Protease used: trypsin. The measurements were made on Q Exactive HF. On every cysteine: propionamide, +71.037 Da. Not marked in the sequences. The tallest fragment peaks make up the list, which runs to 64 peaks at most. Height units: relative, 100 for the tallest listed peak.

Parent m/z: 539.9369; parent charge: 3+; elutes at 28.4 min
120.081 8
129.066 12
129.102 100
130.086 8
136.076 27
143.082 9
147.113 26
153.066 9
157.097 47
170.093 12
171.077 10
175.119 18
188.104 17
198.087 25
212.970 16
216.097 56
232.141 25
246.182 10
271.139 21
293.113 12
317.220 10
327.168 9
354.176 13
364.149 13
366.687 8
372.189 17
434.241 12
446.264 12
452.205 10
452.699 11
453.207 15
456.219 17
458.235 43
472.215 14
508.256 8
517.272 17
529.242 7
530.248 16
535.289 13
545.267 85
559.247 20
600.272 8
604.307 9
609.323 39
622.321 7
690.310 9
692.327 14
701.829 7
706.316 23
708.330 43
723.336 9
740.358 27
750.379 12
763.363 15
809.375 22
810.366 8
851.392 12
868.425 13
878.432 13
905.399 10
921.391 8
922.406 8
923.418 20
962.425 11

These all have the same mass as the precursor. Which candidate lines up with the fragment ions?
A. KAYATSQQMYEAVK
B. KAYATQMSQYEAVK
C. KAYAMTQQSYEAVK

A
Matched fragment ions of the b and y series: 12 for A, 7 for B and 6 for C.

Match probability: 0.99
Interpreted peaks:
147.11  y1 +K
246.18  y2 +V
317.22  y3 +A
446.26  y4 +E
609.32  y5 +Y
740.36  y6 +M
868.43  y7 +Q
434.24  b4
535.29  b5 +T
622.32  b6 +S
750.38  b7 +Q
878.43  b8 +Q
129.10  y1-18
130.09  y1-17
723.34  y6-17
851.39  y7-17
517.27  b5-18
604.31  b6-18
366.69  b7-18^2
364.15  int YEA
136.08  imm Y